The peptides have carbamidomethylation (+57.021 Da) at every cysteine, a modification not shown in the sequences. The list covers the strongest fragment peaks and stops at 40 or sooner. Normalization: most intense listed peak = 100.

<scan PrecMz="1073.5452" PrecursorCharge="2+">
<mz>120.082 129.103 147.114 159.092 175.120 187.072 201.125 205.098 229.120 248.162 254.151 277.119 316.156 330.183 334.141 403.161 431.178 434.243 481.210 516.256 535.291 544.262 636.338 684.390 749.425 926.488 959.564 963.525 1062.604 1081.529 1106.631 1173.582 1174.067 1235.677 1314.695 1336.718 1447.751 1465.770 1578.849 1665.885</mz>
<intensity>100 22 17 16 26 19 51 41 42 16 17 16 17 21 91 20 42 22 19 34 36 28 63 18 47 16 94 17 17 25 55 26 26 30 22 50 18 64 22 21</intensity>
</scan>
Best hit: FGEFSIETEFPILTTWTK
Probability: 99%
PTMs: none | Elemental formula: C103H148N20O30 | Monoisotopic mass: 2145.0670 Da | Bond coverage: 15 of 17 | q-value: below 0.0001
Annotation:
120.08 F immonium
959.56 y8
334.14 b3
1465.77 y12
636.34 y5
1106.63 y9
201.13 int(SI)
1336.72 y11
749.43 y6
205.10 b2
535.29 y4
1235.68 y10
1578.85 y13
129.10 y1-H2O
434.24 y3
1665.89 y14
187.07 int(GE)
481.21 b4
1447.75 y12-H2O
147.11 y1
159.09 W immonium
248.16 y2
277.12 int(EF)

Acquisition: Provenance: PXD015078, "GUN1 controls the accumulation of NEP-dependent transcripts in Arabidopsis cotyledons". Organism(s): Arabidopsis thaliana. Sample conditions: strain: Col-0; genotype: wild type; material: seedlings (cotyledons); treatment: none (no lincomycin); time: 6 days after sowing; extract: soluble protein fraction. The enzyme used for digestion was trypsin. Tandem mass spectra were obtained on Q Exactive.